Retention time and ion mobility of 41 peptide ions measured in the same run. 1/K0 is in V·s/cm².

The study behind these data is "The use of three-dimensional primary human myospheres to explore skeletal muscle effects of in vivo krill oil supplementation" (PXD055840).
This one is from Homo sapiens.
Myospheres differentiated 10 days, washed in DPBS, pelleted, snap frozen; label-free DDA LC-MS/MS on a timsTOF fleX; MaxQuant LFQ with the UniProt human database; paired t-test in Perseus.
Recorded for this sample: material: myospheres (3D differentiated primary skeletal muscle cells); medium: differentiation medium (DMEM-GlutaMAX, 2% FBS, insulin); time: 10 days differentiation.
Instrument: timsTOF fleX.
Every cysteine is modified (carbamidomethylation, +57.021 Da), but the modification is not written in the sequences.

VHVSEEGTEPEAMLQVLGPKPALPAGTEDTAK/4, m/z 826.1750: 31.9 min, 1/K0 1.043
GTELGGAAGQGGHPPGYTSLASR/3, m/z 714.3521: 18.3 min, 1/K0 0.861
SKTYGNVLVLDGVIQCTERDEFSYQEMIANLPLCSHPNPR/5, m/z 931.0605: 41.2 min, 1/K0 1.087
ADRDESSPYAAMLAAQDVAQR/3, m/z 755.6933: 29.3 min, 1/K0 1.000
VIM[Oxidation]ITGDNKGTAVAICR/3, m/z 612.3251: 20.8 min, 1/K0 0.883
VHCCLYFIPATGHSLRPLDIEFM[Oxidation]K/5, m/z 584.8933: 32.4 min, 1/K0 0.915
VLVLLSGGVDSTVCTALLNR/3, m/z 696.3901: 39.2 min, 1/K0 0.925
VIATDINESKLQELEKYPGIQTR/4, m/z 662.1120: 29.1 min, 1/K0 0.887
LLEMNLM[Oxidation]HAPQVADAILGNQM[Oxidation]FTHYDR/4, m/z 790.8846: 35.5 min, 1/K0 1.003
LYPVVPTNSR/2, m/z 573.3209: 20.4 min, 1/K0 0.880
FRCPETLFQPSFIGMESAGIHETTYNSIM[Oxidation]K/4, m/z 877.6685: 34.0 min, 1/K0 1.050
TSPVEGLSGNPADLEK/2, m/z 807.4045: 24.0 min, 1/K0 1.006
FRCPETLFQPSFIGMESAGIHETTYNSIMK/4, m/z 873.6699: 35.4 min, 1/K0 1.050
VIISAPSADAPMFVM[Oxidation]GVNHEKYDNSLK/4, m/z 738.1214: 29.3 min, 1/K0 0.951
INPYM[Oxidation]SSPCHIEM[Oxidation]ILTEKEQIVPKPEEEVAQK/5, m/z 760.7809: 30.1 min, 1/K0 0.969
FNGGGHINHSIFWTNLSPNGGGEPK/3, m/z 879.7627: 26.8 min, 1/K0 0.960
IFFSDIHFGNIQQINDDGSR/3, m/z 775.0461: 34.9 min, 1/K0 0.895
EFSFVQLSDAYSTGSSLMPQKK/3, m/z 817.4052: 35.2 min, 1/K0 1.027
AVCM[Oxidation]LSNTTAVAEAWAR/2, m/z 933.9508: 30.1 min, 1/K0 1.100
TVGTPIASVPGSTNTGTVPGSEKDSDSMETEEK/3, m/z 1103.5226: 21.8 min, 1/K0 1.059
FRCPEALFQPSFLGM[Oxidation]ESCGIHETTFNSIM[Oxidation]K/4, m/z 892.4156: 33.6 min, 1/K0 1.045
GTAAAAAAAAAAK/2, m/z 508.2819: 11.0 min, 1/K0 0.863
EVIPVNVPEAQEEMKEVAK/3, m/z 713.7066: 30.5 min, 1/K0 0.976
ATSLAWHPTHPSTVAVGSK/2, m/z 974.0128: 17.5 min, 1/K0 1.182
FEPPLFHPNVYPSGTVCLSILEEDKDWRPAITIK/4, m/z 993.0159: 37.7 min, 1/K0 1.154
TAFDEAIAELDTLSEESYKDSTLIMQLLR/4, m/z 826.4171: 42.1 min, 1/K0 1.045
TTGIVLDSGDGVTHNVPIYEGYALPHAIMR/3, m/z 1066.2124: 33.5 min, 1/K0 1.226
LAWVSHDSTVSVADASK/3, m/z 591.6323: 21.7 min, 1/K0 0.869
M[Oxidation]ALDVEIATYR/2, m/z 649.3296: 27.1 min, 1/K0 0.917
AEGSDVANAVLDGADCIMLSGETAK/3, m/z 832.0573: 39.0 min, 1/K0 1.011
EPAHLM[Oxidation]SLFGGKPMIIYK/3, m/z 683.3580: 30.1 min, 1/K0 0.938
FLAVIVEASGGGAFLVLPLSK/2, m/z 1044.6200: 42.1 min, 1/K0 1.228
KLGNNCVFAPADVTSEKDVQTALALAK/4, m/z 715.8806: 32.4 min, 1/K0 0.962
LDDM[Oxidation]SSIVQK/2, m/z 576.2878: 12.5 min, 1/K0 0.862
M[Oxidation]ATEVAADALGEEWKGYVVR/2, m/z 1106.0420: 32.0 min, 1/K0 1.264
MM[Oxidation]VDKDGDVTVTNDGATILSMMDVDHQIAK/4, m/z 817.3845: 34.7 min, 1/K0 1.052
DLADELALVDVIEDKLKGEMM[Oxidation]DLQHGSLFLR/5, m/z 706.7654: 42.1 min, 1/K0 0.929
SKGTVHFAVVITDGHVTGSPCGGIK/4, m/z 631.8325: 22.6 min, 1/K0 0.905
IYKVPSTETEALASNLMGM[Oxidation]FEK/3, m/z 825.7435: 36.4 min, 1/K0 0.930
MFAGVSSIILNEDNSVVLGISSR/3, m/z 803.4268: 41.5 min, 1/K0 1.016
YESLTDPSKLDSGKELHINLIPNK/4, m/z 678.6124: 28.8 min, 1/K0 0.976